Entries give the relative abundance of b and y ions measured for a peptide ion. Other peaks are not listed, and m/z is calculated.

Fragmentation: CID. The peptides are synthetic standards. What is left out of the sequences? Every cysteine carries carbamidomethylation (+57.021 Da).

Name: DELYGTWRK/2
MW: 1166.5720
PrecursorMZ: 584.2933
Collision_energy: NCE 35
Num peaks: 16
245.077 54 b2
303.214 4 y2
324.185 2 y5(2+)
358.161 37 b3
405.716 25 y6(2+)
462.259 88 y7(2+)
489.293 12 y3
511.241 1 b8(2+)
521.224 6 b4
526.780 79 y8(2+)
590.341 6 y4
647.362 100 y5
679.293 2 b6
810.426 73 y6
923.510 14 y7
1021.474 7 b8

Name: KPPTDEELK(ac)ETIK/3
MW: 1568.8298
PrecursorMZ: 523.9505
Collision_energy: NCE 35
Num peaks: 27
226.155 4 b2
260.197 10 y2
330.700 19 y5(2+)
334.666 4 b6(2+)
361.245 10 y3
387.242 45 y6(2+)
399.187 29 b7(2+)
424.255 3 b4
451.763 9 y7(2+)
455.729 39 b8(2+)
490.287 49 y4
516.285 3 y8(2+)
539.282 7 b5
540.782 26 b9(2+)
573.798 1 y9(2+)
605.304 11 b10(2+)
624.322 2 y10(2+)
655.827 23 b11(2+)
660.393 100 y5
668.325 15 b6
672.848 10 y11(2+)
712.369 34 b12(2+)
721.375 7 y12(2+)
773.477 34 y6
797.368 35 b7
902.519 4 y7
910.452 8 b8

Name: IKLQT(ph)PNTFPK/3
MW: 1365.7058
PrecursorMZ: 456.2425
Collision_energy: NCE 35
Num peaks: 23
147.113 10 y1
242.186 31 b2
244.166 17 y2
246.644 4 y4(2+)
303.666 1 y5(2+)
332.675 6 b5(2+)
352.192 72 y6(2+)
355.270 10 b3
381.202 8 b6(2+)
391.234 13 y3
438.223 81 b7(2+)
442.699 35 y7(2+)
483.329 23 b4
488.747 1 b8(2+)
492.282 11 y4
506.729 11 y8(2+)
563.271 97 y9(2+)
606.325 10 y5
610.807 7 b10(2+)
627.318 100 y10(2+)
664.343 5 b5
703.377 23 y6
884.391 2 y7

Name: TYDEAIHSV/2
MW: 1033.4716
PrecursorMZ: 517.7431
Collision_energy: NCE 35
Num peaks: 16
205.118 2 y2
265.118 27 b2
342.177 22 y3
380.145 10 b3
455.261 10 y4
459.204 12 b8(2+)
467.219 4 y8(2+)
509.188 23 b4
526.298 8 y5
580.225 5 b5
655.341 12 y6
693.309 9 b6
770.368 100 y7
830.368 4 b7
917.400 2 b8
933.431 2 y8

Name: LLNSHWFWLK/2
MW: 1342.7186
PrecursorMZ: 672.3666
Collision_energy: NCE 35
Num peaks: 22
227.175 6 b2
260.197 9 y2
341.218 4 b3
428.250 3 b4
446.276 22 y3
458.745 16 y6(2+)
502.261 6 y7(2+)
542.772 6 b8(2+)
559.283 100 y8(2+)
565.309 17 b5
593.345 33 y4
599.314 6 b9(2+)
615.825 43 y9(2+)
751.389 22 b6
779.424 60 y5
898.457 27 b7
916.483 38 y6
1003.515 34 y7
1084.536 34 b8
1117.558 55 y8
1197.620 39 b9
1230.642 2 y9

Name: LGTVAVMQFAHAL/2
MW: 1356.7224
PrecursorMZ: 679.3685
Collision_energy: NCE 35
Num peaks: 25
272.160 8 b3
340.198 38 y3
371.229 12 b4
409.205 8 y7(2+)
411.235 23 y4
442.266 19 b5
494.258 8 y9(2+)
541.334 42 b6
543.792 19 y10(2+)
558.303 62 y5
578.303 50 b11(2+)
594.316 35 y11(2+)
613.821 88 b12(2+)
622.826 31 y12(2+)
672.375 12 b7
686.362 15 y6
800.433 27 b8
817.403 100 y7
916.471 62 y8
947.502 12 b9
987.508 50 y9
1018.539 35 b10
1086.576 12 y10
1155.598 8 b11
1187.624 19 y11

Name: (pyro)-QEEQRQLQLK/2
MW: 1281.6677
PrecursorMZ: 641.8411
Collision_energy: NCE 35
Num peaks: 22
241.082 3 b2
260.197 5 y2
327.646 2 b5(2+)
370.124 57 b3
388.255 2 y3
391.675 6 b6(2+)
457.283 4 y7(2+)
498.183 8 b4
512.246 13 b8(2+)
521.804 100 y8(2+)
568.788 24 b9(2+)
586.325 5 y9(2+)
629.398 17 y5
654.284 3 b5
782.343 2 b6
785.499 2 y6
895.427 6 b7
913.558 76 y7
1023.485 7 b8
1042.600 88 y8
1136.569 10 b9
1171.643 1 y9

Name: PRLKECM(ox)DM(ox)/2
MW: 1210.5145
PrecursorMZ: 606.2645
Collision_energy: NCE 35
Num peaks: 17
254.161 6 b2
281.080 3 y2
312.695 1 b5(2+)
367.245 1 b3
392.710 1 b6(2+)
428.116 3 y3
466.228 3 b7(2+)
495.340 17 b4
523.742 100 b8(2+)
557.738 8 y8(2+)
588.146 21 y4
624.383 9 b5
717.189 2 y5
845.284 2 y6
931.449 2 b7
958.368 5 y7
1046.476 7 b8

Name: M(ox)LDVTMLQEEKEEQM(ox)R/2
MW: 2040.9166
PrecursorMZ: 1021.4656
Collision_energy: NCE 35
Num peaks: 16
450.213 20 y3
579.255 40 y4
708.298 40 y5
733.834 20 y11(2+)
784.358 60 y12(2+)
833.892 100 y13(2+)
836.393 60 y6
891.406 40 y14(2+)
948.453 60 b8
965.436 60 y7
1094.478 40 y8
1206.538 40 b10
1222.537 80 y9
1335.621 40 y10
1463.676 40 b12
1567.709 40 y12

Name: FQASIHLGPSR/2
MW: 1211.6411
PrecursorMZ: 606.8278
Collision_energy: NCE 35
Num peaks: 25
175.119 1 y1
276.134 30 b2
333.688 7 y6(2+)
347.171 13 b3
359.204 13 y3
390.230 1 y7(2+)
399.219 5 b7(2+)
416.225 91 y4
433.746 4 y8(2+)
434.203 5 b4
469.264 41 y9(2+)
476.256 1 b9(2+)
519.772 4 b10(2+)
529.309 62 y5
533.294 6 y10(2+)
547.287 5 b5
666.368 100 y6
684.346 24 b6
779.452 34 y7
797.430 45 b7
854.452 12 b8
866.484 43 y8
937.521 99 y9
951.505 1 b9
1038.537 3 b10